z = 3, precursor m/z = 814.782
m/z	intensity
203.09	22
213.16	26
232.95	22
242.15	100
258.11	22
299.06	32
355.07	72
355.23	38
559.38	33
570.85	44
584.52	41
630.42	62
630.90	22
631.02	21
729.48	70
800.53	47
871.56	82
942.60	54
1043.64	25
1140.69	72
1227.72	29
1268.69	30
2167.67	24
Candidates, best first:
- GAILSEEELAAMSPTAAAVAK(lac)IVK, probability 0.40
- other, probability 0.60
Identified fragments:
559.38: y(4)
630.42: y(5)
729.48: y(6)
800.53: y(7)
871.56: y(8)
942.60: y(9)
1043.64: y(10)
1140.69: y(11)
570.85: y(11)(2+)
1227.72: y(12)
242.15: b(3)
355.23: b(4)

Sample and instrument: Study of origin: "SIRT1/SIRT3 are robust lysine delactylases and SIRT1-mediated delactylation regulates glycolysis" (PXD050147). The specimen is from Homo sapiens. The sample: strain: HepG2; material: cells; health: hepatoblastoma; genotype: SIRT1 knockout; extract: lysine lactylation peptide enrichment (pan anti-Kla). Enzymatic digestion was performed using trypsin. The measurements used Q Exactive HF as the mass spectrometer and HCD for fragmentation.